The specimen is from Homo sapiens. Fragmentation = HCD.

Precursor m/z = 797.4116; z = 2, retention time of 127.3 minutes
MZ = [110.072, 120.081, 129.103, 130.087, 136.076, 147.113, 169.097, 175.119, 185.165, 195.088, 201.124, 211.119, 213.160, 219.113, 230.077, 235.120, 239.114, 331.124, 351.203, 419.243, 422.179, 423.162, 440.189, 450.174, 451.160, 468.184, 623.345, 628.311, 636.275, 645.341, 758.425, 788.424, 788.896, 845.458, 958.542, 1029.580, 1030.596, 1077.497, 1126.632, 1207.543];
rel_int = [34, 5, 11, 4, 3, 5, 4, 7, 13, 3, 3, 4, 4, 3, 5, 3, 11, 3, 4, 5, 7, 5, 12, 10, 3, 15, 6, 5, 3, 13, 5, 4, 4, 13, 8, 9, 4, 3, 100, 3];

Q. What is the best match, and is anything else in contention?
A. NDTHPALSIPELMR
How sure: firm, 99%

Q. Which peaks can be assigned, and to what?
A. Imm-H = 110.072, int. PA = 169.097, y1 = 175.119, int. LS = 201.124, int. TH-CO = 211.119, b2 = 230.077, int. HP = 235.120, int. TH = 239.114, b3 = 331.124, y3 = 419.243, a4 = 440.189, b4-H2O = 450.174, b4-NH3 = 451.160, b4 = 468.184, y11-H2O^2 = 623.345, y5-NH3 = 628.311, b6 = 636.275, y5 = 645.341, y6 = 758.425, p-NH3^2 = 788.896, y7 = 845.458, y8 = 958.542, y9 = 1029.580, y10 = 1126.632

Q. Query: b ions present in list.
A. b2, b3, b4 and b6.

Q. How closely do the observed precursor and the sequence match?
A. The calculated m/z comes out at 797.4063, for an error of +6.6 ppm.

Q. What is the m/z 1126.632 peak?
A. That's y10 at m/z 1126.632, in other words the last 10 residues (PALSIPELMR), charge 1+.